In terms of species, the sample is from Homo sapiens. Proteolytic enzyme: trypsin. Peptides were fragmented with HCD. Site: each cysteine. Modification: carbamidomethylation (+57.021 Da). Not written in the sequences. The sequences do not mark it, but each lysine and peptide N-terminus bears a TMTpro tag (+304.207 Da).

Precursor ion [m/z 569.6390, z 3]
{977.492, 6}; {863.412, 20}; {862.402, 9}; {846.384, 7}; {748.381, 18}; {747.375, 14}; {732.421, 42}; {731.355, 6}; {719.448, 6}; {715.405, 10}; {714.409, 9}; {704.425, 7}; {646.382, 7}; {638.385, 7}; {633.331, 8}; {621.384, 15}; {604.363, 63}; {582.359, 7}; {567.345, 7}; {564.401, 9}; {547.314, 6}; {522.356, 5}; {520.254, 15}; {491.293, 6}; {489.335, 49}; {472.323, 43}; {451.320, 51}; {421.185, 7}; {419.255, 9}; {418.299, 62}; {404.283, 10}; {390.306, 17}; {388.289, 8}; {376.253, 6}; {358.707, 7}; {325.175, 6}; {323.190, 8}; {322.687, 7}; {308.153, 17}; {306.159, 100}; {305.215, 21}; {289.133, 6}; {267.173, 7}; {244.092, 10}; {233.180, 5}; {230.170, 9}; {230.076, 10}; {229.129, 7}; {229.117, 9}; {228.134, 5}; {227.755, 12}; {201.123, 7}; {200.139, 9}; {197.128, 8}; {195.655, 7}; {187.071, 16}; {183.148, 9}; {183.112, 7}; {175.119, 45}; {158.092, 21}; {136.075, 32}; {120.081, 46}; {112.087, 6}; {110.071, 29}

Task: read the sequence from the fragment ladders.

The neutral mass of the precursor (m/z 569.6390, 3+) is 1705.895 Da.

y series, read from the C-terminus, starting from water plus a proton (19.018):
y1 175.119: +156.101 = R
y2 306.159: +131.040 = M
y3 421.185: +115.026 = D
y4 520.254: +99.069 = V
y5 633.331: +113.077 = L/I
y6 747.375: +114.044 = N
y7 862.402: +115.027 = D
Delta (MH+ - last y): 844.50 = unidentified residues

b series from the N-terminal end, starting value H+ (1.007):
b1 418.299: +417.292 = L/I with the terminal +304.21
b2 489.335: +71.036 = A
b3 604.363: +115.028 = D
b4 732.421: +128.058 = Q

From b 732.421, y 862.402 and the neutral mass: 113.09 = L/I

Peptide: IADQLDNIVDMR | calculated mass: 1705.899 Da. The masses do not tell L from I, so that choice is not read from the ladders.

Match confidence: firm, 99%
Matched peaks: immonium R-NH3 (112.087), y1-NH3 (158.092), y1 (175.119), int(AD) (187.071), int(NI-CO) (200.139), int(LD-CO) (201.123), int(NI) (228.134), int(LD) (229.117), int(DN) (230.076), int(DQ) (244.092), y2-NH3 (289.133), tag ion (305.215), y2 (306.159), a1 (390.306), b1 (418.299), y3 (421.185), b2 (489.335), y4 (520.254), b3 (604.363), y5 (633.331), a4 (704.425), b4-H2O (714.409), b4 (732.421), y6 (747.375), y7 (862.402)